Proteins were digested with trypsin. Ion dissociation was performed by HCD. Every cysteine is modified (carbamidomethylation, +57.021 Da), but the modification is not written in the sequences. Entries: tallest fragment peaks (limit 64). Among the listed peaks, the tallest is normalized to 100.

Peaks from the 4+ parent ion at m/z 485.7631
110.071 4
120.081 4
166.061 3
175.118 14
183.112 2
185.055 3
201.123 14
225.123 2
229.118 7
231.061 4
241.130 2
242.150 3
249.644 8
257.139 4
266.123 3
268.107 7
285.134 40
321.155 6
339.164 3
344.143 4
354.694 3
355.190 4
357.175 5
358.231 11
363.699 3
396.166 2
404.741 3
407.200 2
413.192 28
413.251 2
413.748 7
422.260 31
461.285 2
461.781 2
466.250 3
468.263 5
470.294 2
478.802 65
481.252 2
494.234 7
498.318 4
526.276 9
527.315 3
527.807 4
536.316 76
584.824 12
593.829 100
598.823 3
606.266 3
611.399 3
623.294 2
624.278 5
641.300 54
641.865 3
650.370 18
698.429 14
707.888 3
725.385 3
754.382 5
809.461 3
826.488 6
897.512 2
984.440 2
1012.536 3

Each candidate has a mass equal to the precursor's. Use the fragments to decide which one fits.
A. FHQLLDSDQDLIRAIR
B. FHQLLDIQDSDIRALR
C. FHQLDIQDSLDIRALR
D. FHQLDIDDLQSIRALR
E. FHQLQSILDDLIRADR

D, i.e. FHQLDIDDLQSIRALR.

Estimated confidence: high
Peak identities:
593.829 y10 2+
536.316 y9 2+
478.802 y8 2+
641.300 b5
285.134 b2
422.260 y7 2+
413.192 b3
650.370 y11 2+
201.123 SI internal
175.118 y1
698.429 y6-NH3
584.824 y10-H2O 2+
358.231 y6 2+
526.276 b4
229.118 LD internal
494.234 HQLD internal
413.748 y7-NH3 2+
321.155 b5 2+
826.488 y7-NH3
357.175 QLD internal
754.382 b6
624.278 b5-NH3
498.318 y4-NH3
110.071 imm. H
120.081 imm. F
231.061 DD internal
257.139 a2
344.143 DID internal
527.807 y9-NH3 2+
242.150 QL internal
527.315 y9-H2O 2+
266.123 HQ internal
707.888 y12 2+
611.399 y5-NH3
396.166 b3-NH3
413.251 y7-H2O 2+
623.294 b5-H2O
183.112 SI-H2O internal
470.294 y8-NH3 2+
984.440 b8